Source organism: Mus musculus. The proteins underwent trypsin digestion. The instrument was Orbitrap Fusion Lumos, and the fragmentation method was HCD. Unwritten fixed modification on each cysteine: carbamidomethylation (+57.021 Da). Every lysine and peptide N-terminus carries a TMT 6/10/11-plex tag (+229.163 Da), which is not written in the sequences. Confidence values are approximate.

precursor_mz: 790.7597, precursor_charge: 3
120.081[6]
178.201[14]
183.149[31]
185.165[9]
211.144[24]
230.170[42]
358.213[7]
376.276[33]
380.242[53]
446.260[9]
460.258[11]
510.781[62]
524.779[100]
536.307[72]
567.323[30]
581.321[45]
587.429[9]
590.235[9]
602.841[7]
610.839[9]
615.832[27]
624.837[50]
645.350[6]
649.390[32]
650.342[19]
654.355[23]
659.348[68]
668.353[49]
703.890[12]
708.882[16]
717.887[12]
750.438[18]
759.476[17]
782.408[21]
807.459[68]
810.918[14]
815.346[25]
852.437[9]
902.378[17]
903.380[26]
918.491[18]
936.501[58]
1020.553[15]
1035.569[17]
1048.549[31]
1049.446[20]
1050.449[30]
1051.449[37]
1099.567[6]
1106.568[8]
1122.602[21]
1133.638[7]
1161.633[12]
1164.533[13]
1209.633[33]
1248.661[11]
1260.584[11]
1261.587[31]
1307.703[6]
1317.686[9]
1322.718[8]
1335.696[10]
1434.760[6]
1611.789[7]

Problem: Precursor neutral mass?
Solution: It comes to 2369.257 Da, via (m/z − 1.00728) × 3.

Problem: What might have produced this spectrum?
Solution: KGDCEISSVEGTLCK - almost certain, 99%

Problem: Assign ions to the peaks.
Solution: y1 at 376.276, y2 at 536.307, y3 at 649.390, y4 at 750.438, y5 at 807.459, y6 at 936.501, y7 at 1035.569, y8 at 1122.602, y9 at 1209.633, y10 at 1322.718, y12 at 1611.789, b1 at 587.429, b3 at 759.476, b3²⁺ at 380.242, b4²⁺ at 460.258, b5 at 1048.549, b5²⁺ at 524.779, b6 at 1161.633, b6²⁺ at 581.321, b7 at 1248.661, b7²⁺ at 624.837, b8 at 1335.696, b8²⁺ at 668.353, b9 at 1434.760, b9²⁺ at 717.887, b10²⁺ at 782.408, b11²⁺ at 810.918, y6-H2O at 918.491, b7-H2O²⁺ at 615.832, b8-H2O at 1317.686, b8-H2O²⁺ at 659.348, b9-H2O²⁺ at 708.882, b12-H2O²⁺ at 852.437, a5 at 1020.553, a6 at 1133.638, a8 at 1307.703, intact tag at 230.170

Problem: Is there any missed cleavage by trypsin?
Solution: 1 altogether: after K1.

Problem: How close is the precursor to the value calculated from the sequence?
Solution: Error in ppm: +1.4 (calculated m/z 790.7586).